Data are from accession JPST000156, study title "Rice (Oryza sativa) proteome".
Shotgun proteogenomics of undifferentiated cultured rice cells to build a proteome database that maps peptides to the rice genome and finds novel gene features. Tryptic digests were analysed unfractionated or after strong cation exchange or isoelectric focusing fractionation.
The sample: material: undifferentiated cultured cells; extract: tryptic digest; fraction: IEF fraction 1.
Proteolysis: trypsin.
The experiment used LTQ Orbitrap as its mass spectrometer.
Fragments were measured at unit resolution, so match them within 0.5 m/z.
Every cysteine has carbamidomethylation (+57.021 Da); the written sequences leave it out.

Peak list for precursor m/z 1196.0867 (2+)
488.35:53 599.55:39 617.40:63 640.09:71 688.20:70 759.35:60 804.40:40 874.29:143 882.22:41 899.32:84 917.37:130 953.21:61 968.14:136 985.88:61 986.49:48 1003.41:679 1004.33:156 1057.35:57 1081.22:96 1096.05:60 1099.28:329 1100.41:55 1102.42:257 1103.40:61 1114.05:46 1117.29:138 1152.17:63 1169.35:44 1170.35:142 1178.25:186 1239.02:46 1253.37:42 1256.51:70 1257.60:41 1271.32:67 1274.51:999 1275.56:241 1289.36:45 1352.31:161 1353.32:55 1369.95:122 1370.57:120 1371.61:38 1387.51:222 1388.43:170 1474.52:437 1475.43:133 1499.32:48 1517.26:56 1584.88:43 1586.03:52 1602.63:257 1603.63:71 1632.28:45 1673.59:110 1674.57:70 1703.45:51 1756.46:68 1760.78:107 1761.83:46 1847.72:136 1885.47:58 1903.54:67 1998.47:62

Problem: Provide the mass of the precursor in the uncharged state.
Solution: That works out to 2390.159 Da: (m/z − 1.00728) × 2.

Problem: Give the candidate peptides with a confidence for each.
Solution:
  ISVDESSAQSIATVEDAAELIDK | very strong

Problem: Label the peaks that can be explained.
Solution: 488.35: y(4); 617.40: y(5); 688.20: y(6); 759.35: y(7); 874.29: y(8); 899.32: b(9)-H2O; 917.37: b(9); 1003.41: y(9); 1096.05: y(21) 2+; 1099.28: b(11)-H2O; 1102.42: y(10); 1103.40: y(10) M+1; 1117.29: b(11); 1170.35: b(12)-H2O; 1256.51: y(12)-H2O; 1271.32: b(13)-H2O; 1274.51: y(12); 1275.56: y(12) M+1; 1289.36: b(13); 1370.57: b(14)-H2O or y(13)-NH3; 1387.51: y(13); 1474.52: y(14); 1475.43: y(14) M+1; 1602.63: y(15); 1603.63: y(15) M+1; 1673.59: y(16); 1674.57: y(16) M+1; 1703.45: b(17); 1760.78: y(17); 1761.83: y(17) M+1; 1847.72: y(18); 1903.54: b(19)

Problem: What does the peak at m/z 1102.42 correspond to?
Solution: What appears at m/z 1102.42 is y(10), namely the last 10 residues (VEDAAELIDK), charge 1+.